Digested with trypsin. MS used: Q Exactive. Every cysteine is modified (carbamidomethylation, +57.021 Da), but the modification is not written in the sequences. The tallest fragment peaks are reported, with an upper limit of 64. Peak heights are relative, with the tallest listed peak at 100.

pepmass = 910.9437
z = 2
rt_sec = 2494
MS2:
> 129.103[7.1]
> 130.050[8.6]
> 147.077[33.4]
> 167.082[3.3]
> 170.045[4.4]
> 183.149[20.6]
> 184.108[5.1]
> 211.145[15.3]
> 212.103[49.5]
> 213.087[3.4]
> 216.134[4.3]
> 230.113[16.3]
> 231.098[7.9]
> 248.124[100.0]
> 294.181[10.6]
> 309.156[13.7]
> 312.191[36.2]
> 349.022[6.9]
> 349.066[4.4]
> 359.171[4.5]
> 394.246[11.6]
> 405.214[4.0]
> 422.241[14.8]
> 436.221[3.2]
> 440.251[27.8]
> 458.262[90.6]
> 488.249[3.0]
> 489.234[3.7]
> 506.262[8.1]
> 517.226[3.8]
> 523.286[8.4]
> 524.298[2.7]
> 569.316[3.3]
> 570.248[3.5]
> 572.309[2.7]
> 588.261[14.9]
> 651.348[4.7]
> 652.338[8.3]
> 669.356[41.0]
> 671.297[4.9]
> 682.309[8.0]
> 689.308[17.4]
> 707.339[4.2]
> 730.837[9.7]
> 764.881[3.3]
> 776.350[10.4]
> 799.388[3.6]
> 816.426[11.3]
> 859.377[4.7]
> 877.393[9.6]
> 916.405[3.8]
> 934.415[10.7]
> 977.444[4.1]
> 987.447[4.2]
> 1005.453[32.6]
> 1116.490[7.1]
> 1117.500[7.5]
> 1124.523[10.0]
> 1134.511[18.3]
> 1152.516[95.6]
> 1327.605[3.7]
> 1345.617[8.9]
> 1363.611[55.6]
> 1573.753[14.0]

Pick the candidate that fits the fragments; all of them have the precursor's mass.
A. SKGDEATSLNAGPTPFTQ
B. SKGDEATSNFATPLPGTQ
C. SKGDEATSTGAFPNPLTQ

C
Number of matched b and y ions: 8 for A, 8 for B and 19 for C.

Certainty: near certain
What each peak is: 130.050 = y1-17, 147.077 = y1, 183.149 = internal-PL-28, 184.108 = internal-PN-28, 211.145 = internal-PL, 212.103 = internal-PN, 216.134 = b2, 230.113 = y2-18, 231.098 = y2-17, 248.124 = y2, 294.181 = internal-PLT-18, 309.156 = internal-PNP, 312.191 = internal-PLT, 359.171 = internal-FPN, 422.241 = internal-PNPL, 440.251 = y4-18, 458.262 = y4, 489.234 = a5, 517.226 = b5, 523.286 = internal-PNPLT, 570.248 = b6-18, 572.309 = y5, 588.261 = b6, 651.348 = y6-18, 652.338 = y6-17, 669.356 = y6, 671.297 = b7-18, 682.309 = b14(2+), 689.308 = b7, 730.837 = b15(2+), 776.350 = b8, 816.426 = y7, 859.377 = b9-18, 877.393 = b9, 916.405 = b10-18, 934.415 = b10, 987.447 = b11-18, 1005.453 = b11, 1124.523 = a12, 1134.511 = b12-18, 1152.516 = b12, 1345.617 = b14-18, 1363.611 = b14, 1573.753 = b16